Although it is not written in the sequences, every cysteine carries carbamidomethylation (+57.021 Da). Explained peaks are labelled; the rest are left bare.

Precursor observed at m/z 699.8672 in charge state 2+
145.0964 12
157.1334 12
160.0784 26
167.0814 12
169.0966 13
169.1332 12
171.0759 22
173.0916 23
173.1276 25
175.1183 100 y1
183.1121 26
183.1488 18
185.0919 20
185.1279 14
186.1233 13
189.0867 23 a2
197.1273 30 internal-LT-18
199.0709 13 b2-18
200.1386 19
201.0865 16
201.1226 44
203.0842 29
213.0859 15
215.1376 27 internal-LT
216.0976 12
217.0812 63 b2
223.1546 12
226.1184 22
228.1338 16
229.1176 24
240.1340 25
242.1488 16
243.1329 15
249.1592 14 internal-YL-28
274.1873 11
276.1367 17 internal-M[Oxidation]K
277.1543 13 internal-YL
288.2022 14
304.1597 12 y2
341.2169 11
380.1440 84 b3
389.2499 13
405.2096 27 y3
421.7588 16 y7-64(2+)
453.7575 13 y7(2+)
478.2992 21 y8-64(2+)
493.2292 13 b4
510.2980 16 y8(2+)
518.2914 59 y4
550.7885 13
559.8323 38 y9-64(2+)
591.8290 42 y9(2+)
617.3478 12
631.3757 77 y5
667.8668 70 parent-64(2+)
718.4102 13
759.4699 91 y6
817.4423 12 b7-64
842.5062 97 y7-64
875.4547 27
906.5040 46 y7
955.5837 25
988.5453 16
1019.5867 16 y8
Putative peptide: TDYLM[Oxidation]KILTER
How sure: very strong, 99%
Precursor error: -1.9 ppm
Explained intensity: 61%
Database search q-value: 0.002
Observed mass: 1397.720 Da
Termini: one end was not made by the enzyme
Residues whose order the peaks leave open: T1-D2

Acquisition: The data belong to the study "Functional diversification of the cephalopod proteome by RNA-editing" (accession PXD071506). The study's record names Homo sapiens and Doryteuthis pealeii. Multi-protease digestion for abundance proteomics, phosphopeptide enrichment, and solvent-shift protein stability assays; LC-MS/MS on an Orbitrap Exploris 480. The proteins were cleaved with trypsin. Peptides were fragmented with HCD and the spectra were recorded on Orbitrap Exploris 480.